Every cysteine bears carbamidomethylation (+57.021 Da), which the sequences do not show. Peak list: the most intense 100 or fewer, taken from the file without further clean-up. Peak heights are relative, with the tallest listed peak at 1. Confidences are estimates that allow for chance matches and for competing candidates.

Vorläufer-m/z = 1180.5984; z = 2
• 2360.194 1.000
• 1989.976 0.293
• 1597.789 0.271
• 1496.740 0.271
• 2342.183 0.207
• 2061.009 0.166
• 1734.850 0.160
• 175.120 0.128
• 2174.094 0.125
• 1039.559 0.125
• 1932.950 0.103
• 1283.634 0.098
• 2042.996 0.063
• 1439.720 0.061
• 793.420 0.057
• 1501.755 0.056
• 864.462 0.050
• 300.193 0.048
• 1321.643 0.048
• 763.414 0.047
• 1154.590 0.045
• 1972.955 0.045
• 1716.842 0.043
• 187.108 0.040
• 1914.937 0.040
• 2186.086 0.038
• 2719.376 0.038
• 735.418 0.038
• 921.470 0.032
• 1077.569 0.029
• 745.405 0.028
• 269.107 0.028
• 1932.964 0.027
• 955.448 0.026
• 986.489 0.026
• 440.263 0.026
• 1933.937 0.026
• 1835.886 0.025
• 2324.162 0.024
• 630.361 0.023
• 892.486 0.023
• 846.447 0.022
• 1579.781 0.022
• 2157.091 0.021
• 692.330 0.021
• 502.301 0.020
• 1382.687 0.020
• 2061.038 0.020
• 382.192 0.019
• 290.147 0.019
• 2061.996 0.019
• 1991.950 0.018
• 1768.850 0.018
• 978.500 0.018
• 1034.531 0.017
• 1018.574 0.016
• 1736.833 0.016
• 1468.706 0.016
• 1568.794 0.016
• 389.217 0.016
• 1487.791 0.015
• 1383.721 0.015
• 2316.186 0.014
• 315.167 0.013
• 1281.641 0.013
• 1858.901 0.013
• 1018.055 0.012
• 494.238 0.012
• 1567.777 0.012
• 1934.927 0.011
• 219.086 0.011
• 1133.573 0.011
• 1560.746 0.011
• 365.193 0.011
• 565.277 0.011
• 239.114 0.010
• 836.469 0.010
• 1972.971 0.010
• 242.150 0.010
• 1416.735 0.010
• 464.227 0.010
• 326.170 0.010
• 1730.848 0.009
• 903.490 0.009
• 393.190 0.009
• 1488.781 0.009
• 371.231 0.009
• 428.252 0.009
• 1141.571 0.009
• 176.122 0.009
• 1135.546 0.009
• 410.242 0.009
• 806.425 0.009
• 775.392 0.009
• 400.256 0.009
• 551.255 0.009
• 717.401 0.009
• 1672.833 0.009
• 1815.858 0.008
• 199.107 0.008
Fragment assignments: 175.12 [y1 +R]; 290.15 [y2 +D]; 389.22 [y3 +V]; 502.30 [y4 +L]; 630.36 [y5 +Q]; 793.42 [y6 +Y]; 892.49 [y7 +V]; 1039.56 [y8 +F]; 1154.59 [y9 +D]; 1283.63 [y10 +E]; 1382.69 [y11 +V]; 1439.72 [y12 +G]; 1496.74 [y13 +G]; 1597.79 [y14 +T]; 1734.85 [y15 +H]; 1835.89 [y16 +T]; 1932.95 [y17 +P]; 1989.98 [y18 +G]; 2061.01 [y19 +A]; 2174.09 [y20 +I]; 187.11 [b2 +SV]; 300.19 [b3 +I]; 371.23 [b4 +A]; 428.25 [b5 +G]; 763.41 [b8 +PTH]; 864.46 [b9 +T]; 921.47 [b10 +G]; 978.50 [b11 +G]; 1077.57 [b12 +V]; 1321.64 [b14 +ED]; 1468.71 [b15 +F]; 1567.78 [b16 +V]; 1730.85 [b17 +Y]; 1858.90 [b18 +Q]; 986.49 [b19++ +L]; 2186.09 [b21 +VD]; 1579.78 [y14-H2O]; 1716.84 [y15-H2O]; 1914.94 [y17-H2O]; 1972.96 [y18-NH3]; 2043.00 [y19-H2O]; 2157.09 [y20-NH3]; 410.24 [b5-H2O]; 745.41 [b8-H2O]; 846.45 [b9-H2O]; 775.39 [b16-H2O++]; 400.26 [a5]; 735.42 [a8]; 836.47 [a9]; 2360.19 [precursor]; 199.11 [PT internal]; 239.11 [TH internal]; 242.15 [QL internal]; 315.17 [TGGV internal]; 393.19 [GPTH internal]; 494.24 [PTHTG internal]; 551.26 [PTHTGG internal]; 176.12 [y1 M+1]; 1568.79 [b16 M+1]; 1933.94 [y17 M+1]; 1934.93 [y17 M+2]; 2062.00 [y19 M+1]
Candidates, best first:
#1 SVIAGPTHTGGVEDFVYQLVDR - 0.99
Chemical formula: C105H162N28O34
Theoretical neutral mass: 2359.1808 Da
Error: +0.6 ppm
Intensity explained: 83%
Cleavages seen: 20 of 21
Protein: 3-oxoacyl-[acyl-carrier-protein] reductase FabG (fabG15, A0ABY3ZCI7)
Residues: 181-202
Species: Streptomyces rimosus
Neutral mass: 2359.182 Da
Termini: one end was not made by the enzyme

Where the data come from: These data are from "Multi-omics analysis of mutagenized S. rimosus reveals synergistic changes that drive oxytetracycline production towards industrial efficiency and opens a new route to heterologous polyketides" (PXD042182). Sample: Streptomyces rimosus subsp. rimosus. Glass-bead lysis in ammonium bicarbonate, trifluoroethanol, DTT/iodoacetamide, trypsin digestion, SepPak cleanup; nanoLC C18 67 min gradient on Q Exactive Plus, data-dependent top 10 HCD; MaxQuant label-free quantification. Experimental condition: material: cells. Enzymatic digestion was performed using trypsin. Fragment m/z values are singly charged equivalents where a charge could be assigned, and as recorded otherwise.